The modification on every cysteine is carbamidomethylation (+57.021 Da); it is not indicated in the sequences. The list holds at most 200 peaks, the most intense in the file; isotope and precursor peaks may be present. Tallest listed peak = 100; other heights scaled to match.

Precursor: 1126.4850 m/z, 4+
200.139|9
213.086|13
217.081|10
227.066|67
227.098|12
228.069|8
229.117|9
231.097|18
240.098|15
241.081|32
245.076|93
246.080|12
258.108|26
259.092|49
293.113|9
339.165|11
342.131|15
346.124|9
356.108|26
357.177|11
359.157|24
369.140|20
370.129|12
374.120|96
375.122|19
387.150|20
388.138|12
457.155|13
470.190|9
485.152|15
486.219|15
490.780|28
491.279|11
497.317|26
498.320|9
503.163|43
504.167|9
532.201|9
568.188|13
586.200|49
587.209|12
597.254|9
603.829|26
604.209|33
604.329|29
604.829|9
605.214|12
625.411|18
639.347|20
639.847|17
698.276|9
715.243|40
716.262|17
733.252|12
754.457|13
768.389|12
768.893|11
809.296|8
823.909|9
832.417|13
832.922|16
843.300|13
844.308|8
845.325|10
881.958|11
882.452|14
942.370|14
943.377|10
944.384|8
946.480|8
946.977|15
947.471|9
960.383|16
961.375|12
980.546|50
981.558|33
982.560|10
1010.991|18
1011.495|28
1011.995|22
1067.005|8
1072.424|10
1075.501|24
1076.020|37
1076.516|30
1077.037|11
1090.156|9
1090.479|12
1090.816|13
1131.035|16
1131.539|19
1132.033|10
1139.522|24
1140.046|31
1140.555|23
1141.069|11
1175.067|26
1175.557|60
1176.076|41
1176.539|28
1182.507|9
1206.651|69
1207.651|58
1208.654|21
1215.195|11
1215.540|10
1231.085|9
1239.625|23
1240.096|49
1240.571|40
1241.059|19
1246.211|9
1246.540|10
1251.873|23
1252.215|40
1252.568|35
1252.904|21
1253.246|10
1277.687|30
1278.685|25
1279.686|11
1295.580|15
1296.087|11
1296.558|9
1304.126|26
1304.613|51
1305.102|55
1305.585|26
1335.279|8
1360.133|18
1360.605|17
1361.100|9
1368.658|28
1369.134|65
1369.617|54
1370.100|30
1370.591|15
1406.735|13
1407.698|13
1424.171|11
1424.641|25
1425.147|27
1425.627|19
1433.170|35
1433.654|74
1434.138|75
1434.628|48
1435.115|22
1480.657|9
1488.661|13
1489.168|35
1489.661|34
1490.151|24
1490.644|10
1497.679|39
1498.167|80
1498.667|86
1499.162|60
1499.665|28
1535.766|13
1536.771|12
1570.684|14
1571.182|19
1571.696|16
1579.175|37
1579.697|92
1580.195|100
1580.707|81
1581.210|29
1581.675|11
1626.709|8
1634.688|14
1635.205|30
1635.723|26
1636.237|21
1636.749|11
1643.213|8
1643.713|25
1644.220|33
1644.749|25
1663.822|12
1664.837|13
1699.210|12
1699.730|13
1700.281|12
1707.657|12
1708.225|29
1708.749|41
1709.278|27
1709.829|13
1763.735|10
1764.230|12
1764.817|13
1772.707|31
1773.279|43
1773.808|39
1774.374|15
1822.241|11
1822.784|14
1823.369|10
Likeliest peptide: [Acetyl]-SDEETEQVEEQYEEEEEAQEEEVQEEAPEPEEKPRPK
Reliability: confident
Also possible: none
Modifications: acetylation on the N-terminus
Precursor error: +1.3 ppm
Share of listed intensity explained: 48%
Backbone bonds with an ion: 25 of 36
Protein: Isoform B1e16 of Troponin T, fast skeletal muscle (Tnnt3, Q9QZ47-7)
Residues the ladder does not order: S1-D2, Q7-V8, A18-Q19, P28-E29, P30-E31, P34-K37
Assigned peaks: y4+ (497.317) | y5+ (625.411) | y6+ (754.457) | y8+ (980.546) | y8++ (490.780) | y10+ (1206.651) | y10++ (603.829) | y11+ (1277.687) | y11++ (639.347) | y12+ (1406.735) | y13+ (1535.766) | y13++ (768.389) | y14+ (1663.822) | y14++ (832.417) | y15++ (881.958) | y16++ (946.480) | y17++ (1010.991) | y18++ (1075.501) | y20++ (1175.067) | y22++ (1304.126) | y24++ (1433.170) | y25++ (1497.679) | y26++ (1579.175) | y27++ (1643.213) | b2+ (245.076) | b3+ (374.120) | b4+ (503.163) | b5+ (604.209) | b6+ (733.252) | b8+ (960.383) | y14-NH3++ (823.909) | y18-NH3++ (1067.005) | y19-NH3++ (1131.035) | y21-NH3++ (1231.085) | y22-NH3++ (1295.580) | y23-NH3++ (1360.133) | y24-H2O++ (1424.171) | y24-NH3++ (1424.641) | y25-H2O++ (1488.661) | y25-NH3++ (1489.168) | y26-NH3++ (1570.684) | y27-NH3++ (1634.688) | y28-NH3++ (1699.210) | y29-NH3++ (1763.735) | b2-H2O+ (227.066) | b3-H2O+ (356.108) | b4-H2O+ (485.152) | b5-H2O+ (586.200) | b6-H2O+ (715.243) | b7-H2O+ (843.300) | b8-H2O+ (942.370) | a2+ (217.081) | a3+ (346.124) | int(ET-H2O) (213.086) | int(VE) (229.117) | int(ET) (231.097) | int(EQ-H2O) (240.098) | int(EE-H2O) (241.081) | int(EQ) (258.108) | int(EE) (259.092) | int(YE) (293.113) | int(EQV-H2O) (339.165) | int(EQV) (357.177) | int(TEQ) (359.157) | int(EEQ-H2O) (369.140) | int(EEQ) (387.150) | int(EEE) (388.138) | int(EQVE) (486.219) | b2-H2O+ isotope (228.069) | b2+ isotope (246.080) | b3+ isotope (375.122) | y8++ isotope (491.279) | y4+ isotope (498.320) | b4+ isotope (504.167) | y10++ isotope (604.329) | y10++ 2nd isotope (604.829) | b5+ isotope (605.214) | y11++ isotope (639.847) | y13++ isotope (768.893) | y14++ isotope (832.922) | b7-H2O+ isotope (844.308) | b8-H2O+ isotope (943.377) | b8-H2O+ 2nd isotope (944.384) | y16++ isotope (946.977) | y16++ 2nd isotope (947.471) | y8+ isotope (981.558) | y8+ 2nd isotope (982.560) | y17++ isotope (1011.495) | y17++ 2nd isotope (1011.995) | y19-NH3++ isotope (1131.539) | y19-NH3++ 2nd isotope (1132.033) | y10+ isotope (1207.651) | y10+ 2nd isotope (1208.654) | y11+ isotope (1278.685) | y11+ 2nd isotope (1279.686) | y22-NH3++ isotope (1296.087) | y24-NH3++ isotope (1425.147) | y25-NH3++ isotope (1489.661) | y25-NH3++ 2nd isotope (1490.151) | y25-NH3++ 3rd isotope (1490.644) | y13+ isotope (1536.771) | y26-NH3++ isotope (1571.182) | y26-NH3++ 2nd isotope (1571.696) | y27++ isotope (1643.713) | y27++ 2nd isotope (1644.220) | y14+ isotope (1664.837) | y29-NH3++ isotope (1764.230)

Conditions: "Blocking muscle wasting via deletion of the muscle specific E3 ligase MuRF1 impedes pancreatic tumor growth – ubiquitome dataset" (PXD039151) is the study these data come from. The sample originates from Mus musculus. Sample conditions: material: tibialis anterior muscle (pooled); extract: diGly (K-ε-GG) ubiquitin remnant peptide enrichment. The proteins underwent trypsin digestion. Instrument used: Orbitrap Fusion Lumos. Fragmentation used: HCD.